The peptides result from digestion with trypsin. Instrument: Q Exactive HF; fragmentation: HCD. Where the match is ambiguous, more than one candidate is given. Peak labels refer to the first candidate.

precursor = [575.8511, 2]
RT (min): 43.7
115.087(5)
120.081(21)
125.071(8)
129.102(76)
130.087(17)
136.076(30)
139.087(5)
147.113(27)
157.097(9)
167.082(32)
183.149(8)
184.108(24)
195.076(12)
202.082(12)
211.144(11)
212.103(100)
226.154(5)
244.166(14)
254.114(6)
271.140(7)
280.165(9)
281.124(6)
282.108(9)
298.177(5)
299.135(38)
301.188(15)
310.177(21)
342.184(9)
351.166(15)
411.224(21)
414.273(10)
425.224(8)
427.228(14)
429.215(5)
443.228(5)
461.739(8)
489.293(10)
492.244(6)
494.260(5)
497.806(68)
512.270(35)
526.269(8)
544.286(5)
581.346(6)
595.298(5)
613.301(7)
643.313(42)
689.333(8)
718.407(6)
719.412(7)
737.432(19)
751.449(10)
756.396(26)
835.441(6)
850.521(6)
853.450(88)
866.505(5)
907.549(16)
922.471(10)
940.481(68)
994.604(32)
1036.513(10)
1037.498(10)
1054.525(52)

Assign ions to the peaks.
m/z 147.113: y1
m/z 244.166: y2
m/z 301.188: y3
m/z 414.273: y4
m/z 994.604: y9
m/z 497.806: y9^2
m/z 157.097: b2
m/z 737.432: b7
m/z 850.521: b8
m/z 130.087: y1-17
m/z 489.293: y9-17^2
m/z 139.087: b2-18
m/z 129.102: a2
m/z 226.154: a3

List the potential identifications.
{"GVPVRVEIGPK": "very high"}